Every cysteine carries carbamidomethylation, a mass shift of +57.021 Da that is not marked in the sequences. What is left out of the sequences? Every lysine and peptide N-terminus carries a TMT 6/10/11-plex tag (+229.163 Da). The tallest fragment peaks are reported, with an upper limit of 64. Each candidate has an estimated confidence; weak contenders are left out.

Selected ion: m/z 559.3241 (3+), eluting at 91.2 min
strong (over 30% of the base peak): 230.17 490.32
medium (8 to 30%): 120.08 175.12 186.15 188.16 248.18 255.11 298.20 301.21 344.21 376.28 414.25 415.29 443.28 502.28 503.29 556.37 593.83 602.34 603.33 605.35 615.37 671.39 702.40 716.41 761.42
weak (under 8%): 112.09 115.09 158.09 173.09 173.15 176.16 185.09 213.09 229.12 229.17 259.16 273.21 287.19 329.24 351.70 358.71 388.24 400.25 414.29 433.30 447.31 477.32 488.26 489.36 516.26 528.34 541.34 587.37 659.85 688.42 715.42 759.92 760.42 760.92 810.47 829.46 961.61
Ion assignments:
376.28  y1
433.30  y2
490.32  y3
605.35  y4
702.40  y5
351.70  y5 2+
503.29  y7 2+
287.19  b1
344.21  b2
443.28  b3
556.37  b4
671.39  b5
414.25  b6 2+
593.83  b9 2+
810.47  b6-NH3
415.29  a3
185.09  PD-CO internal
213.09  PD internal
229.12  ID internal
516.26  DRFP internal
112.09  immonium R-NH3
120.08  immonium F
230.17  whole tag
Assignment: GGVIDRFPDGGK (0.99)
Modified residues: only the fixed ones | Calculated monoisotopic mass: 1674.9459 Da | Precursor error: +2.7 ppm | Intensity explained: 59% | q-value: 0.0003 | Residues the ladder does not order: none

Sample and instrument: The sample was taken from Emiliania huxleyi. Proteolysis: trypsin. MS2 spectra: HCD, acquired on Q Exactive HF.